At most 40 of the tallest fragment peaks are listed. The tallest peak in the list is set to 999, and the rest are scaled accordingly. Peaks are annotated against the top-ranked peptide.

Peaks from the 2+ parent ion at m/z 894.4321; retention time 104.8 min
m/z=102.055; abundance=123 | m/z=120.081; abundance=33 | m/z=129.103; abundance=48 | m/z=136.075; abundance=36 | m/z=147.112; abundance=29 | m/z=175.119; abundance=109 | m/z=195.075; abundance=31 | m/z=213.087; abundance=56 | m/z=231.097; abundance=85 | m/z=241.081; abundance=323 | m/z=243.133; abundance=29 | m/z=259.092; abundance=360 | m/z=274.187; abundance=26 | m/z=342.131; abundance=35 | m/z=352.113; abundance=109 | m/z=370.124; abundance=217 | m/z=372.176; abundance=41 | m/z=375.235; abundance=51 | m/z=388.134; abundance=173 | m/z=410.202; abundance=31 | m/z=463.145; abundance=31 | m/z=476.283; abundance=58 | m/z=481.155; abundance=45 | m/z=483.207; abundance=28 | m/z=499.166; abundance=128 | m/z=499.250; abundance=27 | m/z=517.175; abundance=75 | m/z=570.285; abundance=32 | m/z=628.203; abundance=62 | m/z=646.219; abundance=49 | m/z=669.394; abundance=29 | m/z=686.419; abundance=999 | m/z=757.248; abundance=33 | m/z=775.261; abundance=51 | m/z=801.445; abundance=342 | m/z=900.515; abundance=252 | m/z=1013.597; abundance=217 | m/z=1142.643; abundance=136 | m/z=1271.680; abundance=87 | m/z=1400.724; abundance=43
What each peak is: y1 +R 175.119; y2 +V 274.187; y3 +T 375.235; y4 +T 476.283; y6 +PL 686.419; y7 +D 801.445; y8 +V 900.515; y9 +L 1013.597; y10 +E 1142.643; y11 +E 1271.680; y12 +E 1400.724; b2 +EE 259.092; b3 +E 388.134; b4 +E 517.175; b5 +E 646.219; b6 +E 775.261; y6-NH3 669.394; b2-H2O 241.081; b3-H2O 370.124; b4-H2O 499.166; b5-H2O 628.203; b6-H2O 757.248; a1 102.055; a2 231.097; int DP 213.087; int EL 243.133; int EEL 372.176
Best hit: EEEEEELVDPLTTVR
Estimated probability: 99%
Chemical formula: C75H122N18O32
Mass error: +1.3 ppm
Intensity explained: 89%
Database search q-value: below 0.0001
Precursor neutral mass: 1786.850 Da

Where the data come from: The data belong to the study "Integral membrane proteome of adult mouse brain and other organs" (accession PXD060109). The sample was obtained from Mus musculus. Label-free quantitative proteomics of integral membrane fractions from brain and other organs of adult wild-type mice, used to compare the abundance of calcium transport systems (PMCA, NCX, SERCA) across tissues. There is one run per tissue. The sample: genotype: wild type; material: intestine; extract: integral membrane fraction (carbonate-extracted); time: adult. Protein cleavage by trypsin.